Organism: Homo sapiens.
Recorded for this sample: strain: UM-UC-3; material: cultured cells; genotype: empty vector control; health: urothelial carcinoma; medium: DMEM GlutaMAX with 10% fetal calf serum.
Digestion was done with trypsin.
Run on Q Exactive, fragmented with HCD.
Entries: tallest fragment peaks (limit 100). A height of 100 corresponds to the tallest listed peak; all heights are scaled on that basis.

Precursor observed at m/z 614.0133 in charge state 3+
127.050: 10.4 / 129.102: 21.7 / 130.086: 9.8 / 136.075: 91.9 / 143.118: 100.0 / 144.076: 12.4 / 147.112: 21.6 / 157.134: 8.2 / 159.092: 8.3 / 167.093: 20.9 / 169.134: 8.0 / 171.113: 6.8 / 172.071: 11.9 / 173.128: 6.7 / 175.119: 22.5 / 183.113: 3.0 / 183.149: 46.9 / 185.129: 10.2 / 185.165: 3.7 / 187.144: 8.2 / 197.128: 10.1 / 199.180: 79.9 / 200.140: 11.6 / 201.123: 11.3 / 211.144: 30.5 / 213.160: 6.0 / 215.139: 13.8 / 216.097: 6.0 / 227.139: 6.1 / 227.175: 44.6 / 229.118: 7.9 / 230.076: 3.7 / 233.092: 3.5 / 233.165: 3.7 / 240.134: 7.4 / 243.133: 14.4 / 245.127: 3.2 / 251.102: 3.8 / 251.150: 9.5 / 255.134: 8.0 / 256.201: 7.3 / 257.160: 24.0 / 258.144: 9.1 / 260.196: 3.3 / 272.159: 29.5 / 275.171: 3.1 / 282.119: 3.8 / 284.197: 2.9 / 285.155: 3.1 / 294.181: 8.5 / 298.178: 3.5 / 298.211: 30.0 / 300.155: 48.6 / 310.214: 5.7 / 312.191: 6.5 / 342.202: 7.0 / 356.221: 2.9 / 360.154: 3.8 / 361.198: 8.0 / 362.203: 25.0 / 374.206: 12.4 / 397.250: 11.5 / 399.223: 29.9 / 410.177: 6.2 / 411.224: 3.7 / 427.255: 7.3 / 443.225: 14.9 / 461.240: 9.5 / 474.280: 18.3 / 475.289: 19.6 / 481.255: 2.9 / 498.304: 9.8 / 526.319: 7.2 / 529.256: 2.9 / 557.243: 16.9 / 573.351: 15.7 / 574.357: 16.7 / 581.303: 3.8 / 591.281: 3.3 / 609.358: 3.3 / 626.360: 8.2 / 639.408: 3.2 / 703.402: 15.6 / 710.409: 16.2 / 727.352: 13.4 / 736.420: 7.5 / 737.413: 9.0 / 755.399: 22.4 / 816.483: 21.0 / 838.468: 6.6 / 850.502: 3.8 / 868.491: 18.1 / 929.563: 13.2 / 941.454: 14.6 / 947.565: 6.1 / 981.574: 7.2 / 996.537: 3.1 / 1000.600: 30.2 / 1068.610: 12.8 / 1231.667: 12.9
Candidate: (cam)-IEVPLYSLLEQTHLK
Probability correct: 0.85
Lower-ranked matches: none of these, probability 0.15
Mass error: +2.1 ppm | Intensity explained: 35% | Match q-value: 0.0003 | From protein: Heat shock protein 105 kDa (HSPH1, Q92598) | Position in protein: 317-331 | Species: Homo sapiens | Residues the ladder does not order: P4-L5
Explained peaks:
- 129.102: y1-H2O
- 130.086: y1-NH3
- 136.075: imm. Y
- 143.118: a1
- 147.112: y1
- 171.113: b1
- 260.196: y2
- 272.159: a2
- 300.155: b2
- 310.214: int. VPL
- 374.206: int. PLY
- 397.250: y3
- 399.223: b3
- 461.240: int. PLYS
- 498.304: y4
- 609.358: b5
- 626.360: y5
- 755.399: y6
- 868.491: y7
- 981.574: y8
- 1068.610: y9
- 1231.667: y10